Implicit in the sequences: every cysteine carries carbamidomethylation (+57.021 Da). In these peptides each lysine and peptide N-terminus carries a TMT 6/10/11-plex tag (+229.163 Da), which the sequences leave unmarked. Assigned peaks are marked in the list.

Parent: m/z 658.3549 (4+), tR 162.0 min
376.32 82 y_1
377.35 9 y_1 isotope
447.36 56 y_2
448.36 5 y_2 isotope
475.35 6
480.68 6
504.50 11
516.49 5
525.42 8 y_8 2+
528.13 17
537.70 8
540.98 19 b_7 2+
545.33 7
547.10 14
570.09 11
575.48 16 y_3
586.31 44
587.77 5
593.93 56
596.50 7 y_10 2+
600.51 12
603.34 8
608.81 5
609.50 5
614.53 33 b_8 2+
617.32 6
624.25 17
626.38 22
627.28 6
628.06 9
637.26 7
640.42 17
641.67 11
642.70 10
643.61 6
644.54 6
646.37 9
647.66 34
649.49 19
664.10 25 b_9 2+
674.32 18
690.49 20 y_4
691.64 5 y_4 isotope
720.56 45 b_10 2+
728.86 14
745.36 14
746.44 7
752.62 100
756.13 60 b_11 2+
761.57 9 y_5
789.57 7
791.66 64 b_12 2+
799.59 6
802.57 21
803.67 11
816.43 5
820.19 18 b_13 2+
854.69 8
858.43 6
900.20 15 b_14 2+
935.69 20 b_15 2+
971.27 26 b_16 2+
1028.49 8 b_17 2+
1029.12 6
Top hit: HQVMINQFVLAAGCAADQAK - 99%
Modified residues: only the fixed ones
Molecular formula: C109[13C]8H190N30[15N]2O32S2
Monoisotopic mass: 2629.3874 Da
Share of listed intensity explained: 47%
Backbone bonds with an ion: 13 of 19
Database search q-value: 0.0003
Precursor neutral mass: 2629.390 Da
Residues whose order the peaks leave open: H1-Q7

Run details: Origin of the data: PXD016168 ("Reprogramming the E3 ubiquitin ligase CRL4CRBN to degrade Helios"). Sample source (organism): Homo sapiens. The sample: run type: fraction series; strain: Jurkat; material: cells; health: T-cell acute lymphoblastic leukemia cell line; time: 4 hours; tmt channels: vehicle (DMSO) x3, ALV1 1 µM, ALV2 1 µM; fraction: 13. Protease for the digest: trypsin. Spectra were recorded on Orbitrap Fusion Lumos using CID fragmentation. Fragment tolerance: 0.5 m/z.